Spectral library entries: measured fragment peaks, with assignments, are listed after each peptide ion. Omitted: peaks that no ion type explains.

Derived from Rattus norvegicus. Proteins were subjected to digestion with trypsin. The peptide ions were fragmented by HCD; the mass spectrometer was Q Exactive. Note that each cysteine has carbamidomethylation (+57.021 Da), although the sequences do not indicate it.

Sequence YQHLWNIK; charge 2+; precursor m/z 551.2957
147.113	100	y1
159.090	11	immonium W
260.198	30	y2
275.101	23	b2-NH3
292.129	30	b2
374.238	37	y3
405.735	41	y6^2
411.175	14	b3-H2O
414.214	47	LWN internal
429.188	54	b3
437.226	12	HLW internal
542.266	17	b4
543.283	12	y4-NH3
560.318	71	y4
673.402	51	y5
810.464	94	y6
842.398	26	b6
Confidence: 99%

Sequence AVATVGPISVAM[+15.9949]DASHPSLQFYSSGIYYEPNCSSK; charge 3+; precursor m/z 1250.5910
143.118	26	a2
155.081	7	GP internal
171.113	40	b2
173.093	8	AT internal
242.151	23	b3
254.150	22	VGP internal
272.163	7	VAT internal
280.166	5	PIS-H2O internal
298.178	9	PIS internal
315.204	7	a4
325.187	82	b4-H2O
329.182	6	SLQ internal
343.197	40	b4
414.273	8	a5
424.254	39	b5-H2O
442.267	7	b5
481.207	7	y4
481.279	15	b6-H2O
499.291	6	b6
692.303	100	y6
821.339	24	y7
984.409	25	y8
1147.470	39	y9
1260.556	6	y10
1317.574	11	y11
1404.608	11	y12
1491.634	18	y13
1512.639	11	y27-NH3^2
1654.715	24	y14
1801.764	7	y15
Confidence: 99%